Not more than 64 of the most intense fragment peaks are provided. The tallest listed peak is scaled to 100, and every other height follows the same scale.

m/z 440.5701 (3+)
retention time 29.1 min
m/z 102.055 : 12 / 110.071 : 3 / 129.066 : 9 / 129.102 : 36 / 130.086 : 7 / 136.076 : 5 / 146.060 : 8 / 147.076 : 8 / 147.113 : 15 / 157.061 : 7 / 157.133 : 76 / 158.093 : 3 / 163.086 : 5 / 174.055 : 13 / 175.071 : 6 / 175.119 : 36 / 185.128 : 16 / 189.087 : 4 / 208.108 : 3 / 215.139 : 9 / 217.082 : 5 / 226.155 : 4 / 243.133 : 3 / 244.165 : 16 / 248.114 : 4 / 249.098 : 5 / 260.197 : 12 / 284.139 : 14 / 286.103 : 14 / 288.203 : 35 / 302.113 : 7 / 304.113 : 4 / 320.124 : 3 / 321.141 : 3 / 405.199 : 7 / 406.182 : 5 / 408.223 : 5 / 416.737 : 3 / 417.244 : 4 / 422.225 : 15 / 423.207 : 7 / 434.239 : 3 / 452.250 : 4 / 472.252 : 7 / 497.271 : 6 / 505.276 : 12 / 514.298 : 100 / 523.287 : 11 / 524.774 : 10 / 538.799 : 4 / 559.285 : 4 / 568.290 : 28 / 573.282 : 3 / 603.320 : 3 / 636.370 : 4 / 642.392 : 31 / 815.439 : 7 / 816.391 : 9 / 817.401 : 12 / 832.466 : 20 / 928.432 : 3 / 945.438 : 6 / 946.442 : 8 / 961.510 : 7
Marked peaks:
175.119  y1 +R
288.203  y2 +I
417.244  y3 +E
514.298  y4 +P
642.392  y5 +K
832.466  y6 +W(kyn)
416.737  y6^2
961.510  y7 +E
524.774  y8^2 +S
568.290  y9^2 +S
185.128  b2 +AL
158.093  y1-17
497.271  y4-17
815.439  y6-17
408.223  y6-17^2
472.252  y7-18^2
559.285  y9-18^2
157.133  a2
244.165  a3
147.076  int. SS-28
157.061  int. SS-18
175.071  int. SS
189.087  int. SE-28
215.139  int. EI-28
217.082  int. SE
226.155  int. KP
243.133  int. EI
286.103  int. SSE-18
302.113  int. EW(kyn)-18
304.113  int. SSE
320.124  int. EW(kyn)
102.055  imm(E)
Matches:
1. ALSSEW(kyn)KPEIR (strong, 90%)
Molecular formula: C58H94N16O19
Bonds covered: 9 of 10
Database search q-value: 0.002
Protein: Neural cell adhesion molecule 1 (NCAM1, P13591)
Organism: Homo sapiens
Precursor neutral mass: 1318.688 Da
Residues the ladder does not order: A1-L2

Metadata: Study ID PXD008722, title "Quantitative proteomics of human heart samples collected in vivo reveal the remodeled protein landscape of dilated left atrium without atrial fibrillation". The sample material stems from Homo sapiens. Proteolysis: trypsin. Instrument: Q Exactive; fragmentation: HCD.